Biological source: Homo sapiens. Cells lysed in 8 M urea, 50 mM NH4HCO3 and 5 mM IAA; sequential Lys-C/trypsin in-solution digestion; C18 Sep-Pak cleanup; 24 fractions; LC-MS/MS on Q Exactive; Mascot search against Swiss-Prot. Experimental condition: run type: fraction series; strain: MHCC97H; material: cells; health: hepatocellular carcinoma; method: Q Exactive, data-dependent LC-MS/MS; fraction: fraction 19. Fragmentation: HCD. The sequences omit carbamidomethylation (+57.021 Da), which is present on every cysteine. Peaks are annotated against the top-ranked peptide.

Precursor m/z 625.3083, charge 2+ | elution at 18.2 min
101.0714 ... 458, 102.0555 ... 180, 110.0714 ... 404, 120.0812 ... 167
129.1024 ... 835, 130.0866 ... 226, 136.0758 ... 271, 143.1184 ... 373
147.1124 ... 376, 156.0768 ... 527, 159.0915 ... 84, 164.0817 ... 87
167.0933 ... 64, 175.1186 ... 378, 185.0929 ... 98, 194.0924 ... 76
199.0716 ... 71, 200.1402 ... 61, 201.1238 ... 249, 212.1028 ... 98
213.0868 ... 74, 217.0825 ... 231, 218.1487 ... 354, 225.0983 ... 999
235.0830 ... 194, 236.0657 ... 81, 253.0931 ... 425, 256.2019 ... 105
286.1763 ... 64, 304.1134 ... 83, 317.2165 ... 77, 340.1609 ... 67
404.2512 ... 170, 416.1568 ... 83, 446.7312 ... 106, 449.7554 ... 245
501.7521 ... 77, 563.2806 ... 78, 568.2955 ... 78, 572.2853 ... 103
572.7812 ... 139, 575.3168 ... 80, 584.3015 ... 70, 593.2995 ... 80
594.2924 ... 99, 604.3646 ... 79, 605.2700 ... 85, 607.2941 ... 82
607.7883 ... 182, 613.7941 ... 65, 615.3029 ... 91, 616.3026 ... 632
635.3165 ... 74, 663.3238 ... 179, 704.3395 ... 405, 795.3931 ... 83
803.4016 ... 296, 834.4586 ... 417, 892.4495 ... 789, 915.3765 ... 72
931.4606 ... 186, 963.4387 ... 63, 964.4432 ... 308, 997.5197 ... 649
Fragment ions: y1 (147.1124), y2 (218.1487), y3 (317.2165), y4 (404.2512), y6 (604.3646), y8 (834.4586), y9 (997.5197), b2 (253.0931), b3 (416.1568), y1-H2O (129.1024), y1-NH3 (130.0866), y2-H2O (200.1402), y2-NH3 (201.1238), b2-H2O (235.0830), b2-NH3 (236.0657), b8-H2O (915.3765), a2 (225.0983), p-H2O^2 (616.3026), internal ES-H2O (199.0716), internal ES (217.0825), E immonium (102.0555), H immonium (110.0714), Y immonium (136.0758)
Interpretation: N[+0.9840]HYTESISVAK
Estimated confidence: high, 99%
PTMs: deamidation on N1 | Chemical formula: C54H84N14O20 | Theoretical neutral mass: 1248.5986 Da | Backbone bonds with an ion: 7 of 10 | Protein: Sialidase-1 (NEU1, Q99519) | Protein positions: 398-408 | Taxon: Homo sapiens | Observed mass: 1248.602 Da